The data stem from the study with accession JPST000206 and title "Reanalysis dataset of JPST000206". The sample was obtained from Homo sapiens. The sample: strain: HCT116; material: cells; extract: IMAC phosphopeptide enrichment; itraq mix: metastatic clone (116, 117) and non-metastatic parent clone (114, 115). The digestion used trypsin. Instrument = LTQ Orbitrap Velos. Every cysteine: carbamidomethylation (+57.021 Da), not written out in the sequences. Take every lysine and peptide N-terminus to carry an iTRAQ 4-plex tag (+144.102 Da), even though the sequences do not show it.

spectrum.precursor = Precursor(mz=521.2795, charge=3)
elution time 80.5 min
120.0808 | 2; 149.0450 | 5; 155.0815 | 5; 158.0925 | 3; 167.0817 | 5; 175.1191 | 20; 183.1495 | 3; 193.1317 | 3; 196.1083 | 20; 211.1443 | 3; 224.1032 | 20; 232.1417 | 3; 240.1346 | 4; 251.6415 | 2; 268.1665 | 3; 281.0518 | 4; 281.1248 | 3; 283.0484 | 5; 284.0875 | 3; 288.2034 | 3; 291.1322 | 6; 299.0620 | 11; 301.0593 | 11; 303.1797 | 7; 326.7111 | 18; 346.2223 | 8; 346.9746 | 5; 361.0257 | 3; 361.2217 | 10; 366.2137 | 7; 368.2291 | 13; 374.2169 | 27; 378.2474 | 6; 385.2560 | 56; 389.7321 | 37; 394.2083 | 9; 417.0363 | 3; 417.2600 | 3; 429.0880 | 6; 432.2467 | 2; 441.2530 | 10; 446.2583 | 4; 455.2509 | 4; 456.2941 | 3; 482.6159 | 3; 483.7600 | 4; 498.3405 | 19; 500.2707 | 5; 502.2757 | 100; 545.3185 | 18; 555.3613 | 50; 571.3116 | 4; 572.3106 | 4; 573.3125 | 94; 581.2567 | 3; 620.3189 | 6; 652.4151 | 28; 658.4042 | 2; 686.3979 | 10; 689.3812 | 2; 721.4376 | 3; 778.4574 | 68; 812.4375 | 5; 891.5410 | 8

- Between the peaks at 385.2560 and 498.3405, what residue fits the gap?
  Here the gap is 113.0845, a match for leucine or isoleucine (L/I) with its residue mass of 113.0841.

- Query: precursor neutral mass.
  The expression (m/z − 1.00728) × 3 evaluates to 1560.817 Da.

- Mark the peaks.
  {"155.0815": "int PG", "158.0925": "y(1)-NH3+", "175.1191": "y(1)+", "183.1495": "int LP-CO", "193.1317": "y(3)++", "211.1443": "int LP", "232.1417": "b(1)+", "268.1665": "int PGL", "288.2034": "y(2)+", "303.1797": "b(2)+", "326.7111": "y(6)++", "346.2223": "a(3)+", "361.2217": "y(7)-H3PO4++", "368.2291": "y(3)-NH3+", "374.2169": "b(3)+", "385.2560": "y(3)+", "389.7321": "y(8)-H3PO4++", "498.3405": "y(4)+", "502.2757": "b(5)+", "545.3185": "a(6)+", "555.3613": "y(5)+", "573.3125": "b(6)+", "652.4151": "y(6)+", "658.4042": "a(7)+", "686.3979": "b(7)+", "721.4376": "y(7)-H3PO4+", "778.4574": "y(8)-H3PO4+", "812.4375": "b(9)-H3PO4+", "891.5410": "y(9)-H3PO4+"}

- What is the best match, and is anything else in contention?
  SAAAGALGS[Phospho]PGLPLR [confident, 99%]